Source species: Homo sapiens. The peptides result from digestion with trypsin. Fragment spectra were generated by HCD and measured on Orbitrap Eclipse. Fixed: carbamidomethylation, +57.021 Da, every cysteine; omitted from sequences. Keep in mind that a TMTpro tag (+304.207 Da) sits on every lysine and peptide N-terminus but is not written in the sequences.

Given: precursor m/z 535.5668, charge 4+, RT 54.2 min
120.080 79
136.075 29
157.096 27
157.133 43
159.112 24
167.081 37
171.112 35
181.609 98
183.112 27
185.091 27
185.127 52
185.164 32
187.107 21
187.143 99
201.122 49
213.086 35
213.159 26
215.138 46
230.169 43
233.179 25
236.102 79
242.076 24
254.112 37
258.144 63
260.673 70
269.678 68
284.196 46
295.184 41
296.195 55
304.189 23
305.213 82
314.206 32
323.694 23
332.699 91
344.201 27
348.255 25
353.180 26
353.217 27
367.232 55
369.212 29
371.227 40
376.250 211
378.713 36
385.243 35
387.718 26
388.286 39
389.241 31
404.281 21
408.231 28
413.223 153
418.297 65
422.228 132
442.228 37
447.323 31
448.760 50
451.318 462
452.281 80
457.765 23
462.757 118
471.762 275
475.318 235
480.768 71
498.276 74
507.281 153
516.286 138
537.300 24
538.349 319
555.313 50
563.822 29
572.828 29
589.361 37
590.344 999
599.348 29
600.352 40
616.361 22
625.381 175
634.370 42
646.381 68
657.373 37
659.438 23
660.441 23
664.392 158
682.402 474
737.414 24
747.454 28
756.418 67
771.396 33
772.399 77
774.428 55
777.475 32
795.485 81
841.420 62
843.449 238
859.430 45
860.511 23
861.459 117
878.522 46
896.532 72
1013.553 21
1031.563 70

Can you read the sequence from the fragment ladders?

Precursor neutral mass is 2138.238 Da (m/z 535.5668, charge state 4+).

Starting from water plus a proton (19.018), the y series reads from the C-terminus:
y1 451.318: +432.300 = K(+304.21)
y2 538.349: +87.031 = S
y3 625.381: +87.032 = S
y4 682.402: +57.021 = G
y5 795.485: +113.083 = L/I
y6 896.532: +101.047 = T
Going from the last y ion to the whole peptide (MH+): 1242.71 = a gap, not read here

The b-ion series, read from the N-terminus, with a start of 1.007 (one proton):
b1 376.250: +375.243 = A with the terminal +304.21
b2 475.318: +99.068 = V
b3 590.344: +115.026 = D
b5 774.428: +184.084 = tentatively P + S, order unknown
b6 861.459: +87.031 = S
b8 1031.563: +170.104 = tentatively A + V, or G + L/I, order unknown

From b 1031.563, y 896.532 and the neutral mass: 212.16 = tentatively L/I + V, order unknown

The steps fix AVD{184.084}S{170.104}{212.16}TLGSSK, where a mass stands for residues that they leave open. Read L as L or I.

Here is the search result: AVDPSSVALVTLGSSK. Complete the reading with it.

PS weighs 184.085, for the gap of 184.084.
VA weighs 170.106, for the gap of 170.104.
LV weighs 212.152, for the gap of 212.16.
Peptide mass: 2138.244 Da (calculated).

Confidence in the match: 99%
Peak annotations: b3 (590.344) | y4 (682.402) | y1 (451.318) | y2 (538.349) | b6-H2O (843.449) | b2 (475.318) | b1 (376.250) | y3 (625.381) | y4-H2O (664.392) | b6 (861.459) | TL-CO internal (187.143) | y4-H2O(2+) (332.699) | whole tag (305.213) | y5 (795.485) | y6 (896.532) | y2-H2O(2+) (260.673) | b8 (1031.563) | y2(2+) (269.678) | b5-H2O (756.418) | SVA internal (258.144) | LVT-H2O internal (296.195) | b5 (774.428) | AL internal (185.127) | PSSVAL internal (555.313) | VT internal (201.122) | VAL internal (284.196) | y6-H2O (878.522) | TL internal (215.138) | AL-CO internal (157.133) | SVAL internal (371.227) | PS-H2O internal (167.081) | PSSVA internal (442.228) | DP internal (213.086) | ALVT internal (385.243) | VA internal (171.112) | LV-CO internal (185.164) | LVT internal (314.206) | y5-H2O (777.475) | a2 (447.323) | y5-H2O(2+) (389.241) | PS internal (185.091) | VT-H2O internal (183.112) | PS-CO internal (157.096) | LV internal (213.159) | a1 (348.255) | SV-CO internal (159.112) | y3-H2O(2+) (304.189) | b8-H2O (1013.553) | SV internal (187.107)